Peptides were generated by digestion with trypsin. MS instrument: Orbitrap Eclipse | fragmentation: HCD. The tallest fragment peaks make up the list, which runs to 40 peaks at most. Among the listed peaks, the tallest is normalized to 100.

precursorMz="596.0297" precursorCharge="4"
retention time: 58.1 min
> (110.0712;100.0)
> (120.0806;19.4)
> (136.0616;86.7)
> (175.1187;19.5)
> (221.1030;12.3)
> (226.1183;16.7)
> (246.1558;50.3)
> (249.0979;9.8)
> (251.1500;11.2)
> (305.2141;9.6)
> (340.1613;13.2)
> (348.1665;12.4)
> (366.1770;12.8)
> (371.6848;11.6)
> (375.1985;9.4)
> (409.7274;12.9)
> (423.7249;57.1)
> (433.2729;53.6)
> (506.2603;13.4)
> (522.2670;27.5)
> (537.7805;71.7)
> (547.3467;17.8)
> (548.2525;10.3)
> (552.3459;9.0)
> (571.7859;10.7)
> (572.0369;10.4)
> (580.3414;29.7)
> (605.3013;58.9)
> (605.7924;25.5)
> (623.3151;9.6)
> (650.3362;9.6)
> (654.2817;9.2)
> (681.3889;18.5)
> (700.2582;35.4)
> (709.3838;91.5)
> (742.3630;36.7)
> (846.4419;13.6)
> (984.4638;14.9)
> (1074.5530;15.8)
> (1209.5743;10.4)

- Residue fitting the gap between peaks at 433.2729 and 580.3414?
  The interval measures 147.0685 and matches phenylalanine (F), residue mass 147.0684.

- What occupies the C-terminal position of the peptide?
  R, arginine.

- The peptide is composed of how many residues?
  The peptide has 16 residues.

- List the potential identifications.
  (+304.21)-QFEHLDPQNQHT(+79.97)FEAR (prob. 99%)

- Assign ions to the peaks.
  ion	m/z
y1	175.1187
y2	246.1558
y3	375.1985
y4	522.2670
y10^2	654.2817
b1	433.2729
b2	580.3414
b3	709.3838
b4	846.4419
b4^2	423.7249
b6	1074.5530
b6^2	537.7805
b8^2	650.3362
y5-H3PO4	605.3013
y6-H3PO4	742.3630
y6-H3PO4^2	371.6848
y8-H3PO4	984.4638
y10-H3PO4	1209.5743
a2	552.3459
a3	681.3889
int PQ	226.1183
int HL	251.1500
int PQN	340.1613
int HLD	366.1770
Imm-H	110.0712
Imm-F	120.0806
whole tag	305.2141

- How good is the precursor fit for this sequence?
  The expected m/z is 596.0303, making the error -1.1 ppm.